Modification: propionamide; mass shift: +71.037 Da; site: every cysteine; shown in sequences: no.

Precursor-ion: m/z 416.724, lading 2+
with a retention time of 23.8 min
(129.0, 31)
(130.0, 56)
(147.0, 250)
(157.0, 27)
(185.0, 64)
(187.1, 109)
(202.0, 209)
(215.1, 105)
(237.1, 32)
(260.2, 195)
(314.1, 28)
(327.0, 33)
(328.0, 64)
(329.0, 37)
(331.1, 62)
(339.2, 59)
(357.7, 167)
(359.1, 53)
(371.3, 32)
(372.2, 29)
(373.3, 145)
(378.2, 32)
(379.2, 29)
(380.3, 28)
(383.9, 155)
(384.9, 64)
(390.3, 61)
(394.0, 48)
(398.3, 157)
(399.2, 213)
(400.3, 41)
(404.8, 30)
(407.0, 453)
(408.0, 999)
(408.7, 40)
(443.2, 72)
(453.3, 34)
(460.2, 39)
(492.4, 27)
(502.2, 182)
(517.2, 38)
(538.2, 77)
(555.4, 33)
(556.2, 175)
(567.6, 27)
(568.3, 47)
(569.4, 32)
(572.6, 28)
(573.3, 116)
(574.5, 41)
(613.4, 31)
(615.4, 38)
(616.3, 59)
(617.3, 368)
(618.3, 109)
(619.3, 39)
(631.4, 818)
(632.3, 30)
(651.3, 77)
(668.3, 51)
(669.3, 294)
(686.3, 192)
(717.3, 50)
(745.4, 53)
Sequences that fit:
1. SNEEIIK [firm]
Formula: C35H61N9O14 | Intensity explained: 56% | Backbone bonds with an ion: 6 of 6 | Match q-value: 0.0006 | Observed mass: 831.433 Da
Interpreted peaks: y(1)-NH3 = 130.0, y(1) = 147.0, b(2)-NH3 = 185.0, b(2) = 202.0, y(2) = 260.2, b(3)-NH3 = 314.1, b(3) = 331.1, y(3) = 373.3, parent-H2O(2+) = 408.0, b(4)-NH3 = 443.2, b(4) = 460.2, y(4) = 502.2, b(5)-NH3 = 556.2, b(5) = 573.3, y(5)-H2O = 613.4, y(5) = 631.4, y(5) M+1 = 632.3, b(6)-H2O = 668.3, b(6)-NH3 = 669.3, b(6) = 686.3, y(6) = 745.4

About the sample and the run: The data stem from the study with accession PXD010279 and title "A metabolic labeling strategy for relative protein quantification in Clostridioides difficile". Species: Clostridioides difficile 630. Recorded for this sample: strain: 630Δerm; material: cells; extract: cytosolic protein fraction; medium: brain heart infusion (BHI) complex medium; time: late exponential phase; internal standard: 15N-labelled cells grown on 15N-CDCM. Cleavage enzyme: trypsin. Fragment spectra were generated by CID and measured on LTQ Orbitrap Velos. The fragment scans are low resolution (about ±0.5 m/z).